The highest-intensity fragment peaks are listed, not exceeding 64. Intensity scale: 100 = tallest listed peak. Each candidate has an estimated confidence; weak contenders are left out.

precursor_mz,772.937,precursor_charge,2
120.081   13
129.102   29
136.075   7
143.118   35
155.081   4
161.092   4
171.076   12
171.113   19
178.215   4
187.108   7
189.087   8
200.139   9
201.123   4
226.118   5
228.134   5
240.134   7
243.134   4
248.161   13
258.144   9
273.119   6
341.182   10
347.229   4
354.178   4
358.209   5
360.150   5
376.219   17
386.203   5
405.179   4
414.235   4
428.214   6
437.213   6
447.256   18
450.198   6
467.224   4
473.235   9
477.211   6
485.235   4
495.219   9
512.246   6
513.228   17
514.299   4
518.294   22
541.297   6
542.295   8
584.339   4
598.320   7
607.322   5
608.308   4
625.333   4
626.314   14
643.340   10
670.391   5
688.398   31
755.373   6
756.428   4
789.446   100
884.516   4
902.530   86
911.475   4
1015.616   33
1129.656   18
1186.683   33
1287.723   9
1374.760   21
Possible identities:
#1 GISTGNLITGLAAGAKT - very high
Modifications: none
Calculated monoisotopic mass: 1543.8570 Da
Share of listed intensity explained: 76%
Cleavages seen: 12 of 16
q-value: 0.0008
Protein match: Carbamoyl-phosphate synthase [ammonia], mitochondrial (CPS1, P31327)
Residues: 292-308
Species: Homo sapiens
Order not shown by the fragments: G1-I2, G10-L11, G14-A15, K16-T17
Peak annotations: 789.446 (y9), 902.530 (y10), 143.118 (a2), 1015.616 (y11), 1186.683 (y13), 688.398 (y8), 518.294 (y6), 1374.760 (y15), 171.113 (b2), 1129.656 (y12), 447.256 (y5), 376.219 (y4), 513.228 (b6-NH3), 626.314 (b7-NH3), 248.161 (y2), 171.076 (int ST-H2O), 643.340 (b7), 341.182 (b4-H2O), 200.139 (int AK), 258.144 (b3), 1287.723 (y14), 189.087 (int ST), 240.134 (b3-H2O), 512.246 (b6-H2O), 273.119 (int TGN), 360.150 (int STGN), 386.203 (int TGNL), 358.209 (y4-H2O), 670.391 (y8-H2O), 228.134 (int NL), 625.333 (b7-H2O), 756.428 (b8), 161.092 (int ST-CO), 201.123 (int IS), 884.516 (y10-H2O)

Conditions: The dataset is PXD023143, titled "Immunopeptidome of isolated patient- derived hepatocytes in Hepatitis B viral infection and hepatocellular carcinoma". Organism of origin: Homo sapiens. Keep in mind that nobody digested this sample with a protease before measuring it. Fragmentation by HCD; spectra measured on Orbitrap Fusion Lumos.